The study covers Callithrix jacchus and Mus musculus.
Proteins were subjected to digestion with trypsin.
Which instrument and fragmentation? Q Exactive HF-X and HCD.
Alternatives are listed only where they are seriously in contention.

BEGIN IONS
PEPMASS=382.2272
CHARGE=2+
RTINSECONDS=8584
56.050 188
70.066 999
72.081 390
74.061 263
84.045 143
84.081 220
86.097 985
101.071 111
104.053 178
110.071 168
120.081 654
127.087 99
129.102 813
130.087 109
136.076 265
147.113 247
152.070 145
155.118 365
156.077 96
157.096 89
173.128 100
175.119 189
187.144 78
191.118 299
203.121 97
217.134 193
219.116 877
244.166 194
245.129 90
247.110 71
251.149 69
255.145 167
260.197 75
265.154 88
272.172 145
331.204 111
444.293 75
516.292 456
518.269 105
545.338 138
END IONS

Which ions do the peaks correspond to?
175.12 -> y1+ +R, 331.20 -> y3+ +VG, 444.29 -> y4+ +L, 545.34 -> y5+ +T, 219.12 -> b2+ +AF, 191.12 -> a2+, 72.08 -> imm V, 74.06 -> imm T, 86.10 -> imm L/I, 120.08 -> imm F

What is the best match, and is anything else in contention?
#1 AFTLVGR (90%)

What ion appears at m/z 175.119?
At m/z 175.119 the ion is y1+, which denotes the last residue (R), charge 1+.

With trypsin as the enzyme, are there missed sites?
None were missed.

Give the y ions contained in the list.
y1, y3, y4 and y5.

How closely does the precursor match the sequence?
Error in ppm: +1.3 (calculated m/z 382.2267).